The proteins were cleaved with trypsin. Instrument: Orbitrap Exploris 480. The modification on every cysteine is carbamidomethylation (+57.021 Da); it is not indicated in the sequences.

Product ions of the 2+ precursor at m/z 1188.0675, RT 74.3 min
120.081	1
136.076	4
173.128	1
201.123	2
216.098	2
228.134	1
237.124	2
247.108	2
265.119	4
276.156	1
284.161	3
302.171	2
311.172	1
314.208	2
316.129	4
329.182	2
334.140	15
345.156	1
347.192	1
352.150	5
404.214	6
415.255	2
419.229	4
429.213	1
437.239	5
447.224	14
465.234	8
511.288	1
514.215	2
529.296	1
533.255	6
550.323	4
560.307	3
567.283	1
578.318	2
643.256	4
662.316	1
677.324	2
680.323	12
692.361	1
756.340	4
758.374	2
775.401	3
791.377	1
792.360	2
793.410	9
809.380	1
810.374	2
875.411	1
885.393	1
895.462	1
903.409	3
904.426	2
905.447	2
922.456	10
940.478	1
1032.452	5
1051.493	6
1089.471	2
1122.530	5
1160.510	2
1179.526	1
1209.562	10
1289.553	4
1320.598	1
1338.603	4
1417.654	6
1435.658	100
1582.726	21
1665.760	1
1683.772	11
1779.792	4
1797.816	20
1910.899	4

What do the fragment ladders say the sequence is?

Precursor m/z = 1188.0675, charge = 2+, neutral mass = 2374.120 Da.

Start at 19.018 (water plus a proton) and follow the y series from the C-terminus:
y2 276.156: +257.138 = maybe E + K, or R + T; order not shown
y3 347.192: +71.036 = A
y4 404.214: +57.022 = G
y5 533.255: +129.041 = E
y6 680.323: +147.068 = F
y8 922.456: +242.133 = maybe E + L/I, or K + N; order not shown
y9 1051.493: +129.037 = E
y10 1122.530: +71.037 = A
y11 1209.562: +87.032 = S
y12 1338.603: +129.041 = E
y13 1435.658: +97.055 = P
y15 1683.772: +248.114 = maybe F + T; order not shown
y16 1797.816: +114.044 = N
y17 1910.899: +113.083 = L/I
Delta (MH+ - last y): 464.23 = a gap (residues unknown)

b ladder, starting at 1.007 for a proton, read from the N-terminus:
b2 265.119: +264.112 = maybe T + Y; order not shown
b3 352.150: +87.031 = S
b4 465.234: +113.084 = L/I
b5 578.318: +113.084 = L/I
b6 692.361: +114.043 = N
b7 793.410: +101.049 = T
b8 940.478: +147.068 = F
b(n) 1582.726: +642.248 = a gap (residues unknown)

Across the two ladders, b 1582.726 to the complement of y 922.456: 129.05 = E
Across the two ladders, b 1582.726 to the complement of y 680.323: 113.09 = L/I

Reading, N- to C-terminus: (264.112 Da)SLLNTFPESAEELFEGA(257.138 Da) (unresolved stretches are given as masses). L = Leu or Ile.

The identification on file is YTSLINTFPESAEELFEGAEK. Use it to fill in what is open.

The gap of 264.112 is YT, calculated 264.111.
The gap of 257.138 is EK, calculated 257.138.
The whole peptide comes to 2374.122 Da, against 2374.120 measured.

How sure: very high, 99%
Fragment ions:
276.156  y2
347.192  y3
404.214  y4
533.255  y5
680.323  y6
922.456  y8
1051.493  y9
1122.530  y10
1209.562  y11
1338.603  y12
1435.658  y13
1683.772  y15
1797.816  y16
1910.899  y17
265.119  b2
352.150  b3
465.234  b4
578.318  b5
692.361  b6
793.410  b7
940.478  b8
1582.726  b14
329.182  y3-H2O
662.316  y6-H2O
1320.598  y12-H2O
1417.654  y13-H2O
1665.760  y15-H2O
1779.792  y16-H2O
247.108  b2-H2O
334.140  b3-H2O
447.224  b4-H2O
560.307  b5-H2O
775.401  b7-H2O
237.124  a2
437.239  a4
550.323  a5
173.128  internal SL-CO
201.123  internal SL
216.098  internal NT
228.134  internal IN
284.161  internal TSL-H2O
302.171  internal TSL
314.208  internal SLI
415.255  internal TSLI
514.215  internal PESAE
643.256  internal PESAEE
120.081  immonium F
136.076  immonium Y